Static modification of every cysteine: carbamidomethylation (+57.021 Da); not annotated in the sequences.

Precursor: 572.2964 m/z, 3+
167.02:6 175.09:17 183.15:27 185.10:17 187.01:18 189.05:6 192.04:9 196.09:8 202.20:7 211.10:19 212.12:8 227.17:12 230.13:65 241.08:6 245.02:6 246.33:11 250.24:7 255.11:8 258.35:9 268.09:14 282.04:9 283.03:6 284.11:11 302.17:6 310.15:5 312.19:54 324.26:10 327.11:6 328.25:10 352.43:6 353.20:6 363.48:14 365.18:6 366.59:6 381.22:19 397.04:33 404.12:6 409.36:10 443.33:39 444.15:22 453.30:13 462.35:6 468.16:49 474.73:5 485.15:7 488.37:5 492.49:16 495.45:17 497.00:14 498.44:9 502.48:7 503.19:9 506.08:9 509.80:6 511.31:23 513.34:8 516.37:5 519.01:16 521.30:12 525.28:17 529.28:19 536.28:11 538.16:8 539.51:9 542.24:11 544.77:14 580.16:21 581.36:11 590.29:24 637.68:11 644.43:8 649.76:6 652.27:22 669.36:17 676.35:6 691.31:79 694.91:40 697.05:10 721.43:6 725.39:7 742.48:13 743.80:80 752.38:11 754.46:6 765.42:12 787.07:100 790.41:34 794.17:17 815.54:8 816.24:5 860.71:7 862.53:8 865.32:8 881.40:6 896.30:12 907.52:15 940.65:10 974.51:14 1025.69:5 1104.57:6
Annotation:
175.09: y1
312.19: y2
443.33: y3
590.29: y4
691.31: y5
790.41: y6
974.51: y8
544.77: y9(2+)
580.16: y10(2+)
637.68: y11(2+)
694.91: y12(2+)
743.80: y13(2+)
787.07: y14(2+)
525.28: y14(3+)
230.13: b3
327.11: b4
202.20: a3
529.28: a6
Call: AASPDDALAIVTFMHR [confident]
Mods: none
Chemical formula: C75H119N21O23S
Cleavages seen: 13 of 15

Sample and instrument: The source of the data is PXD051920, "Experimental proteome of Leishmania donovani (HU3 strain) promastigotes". The analysed material came from Leishmania donovani. The sample: strain: HU3; material: promastigote cells; time: mid-logarithmic growth phase; medium: RPMI with 10% fetal bovine serum and hemin. The protease used was trypsin. Instrument for these spectra: LTQ Orbitrap Velos. The fragment scans are low resolution (about ±0.5 m/z).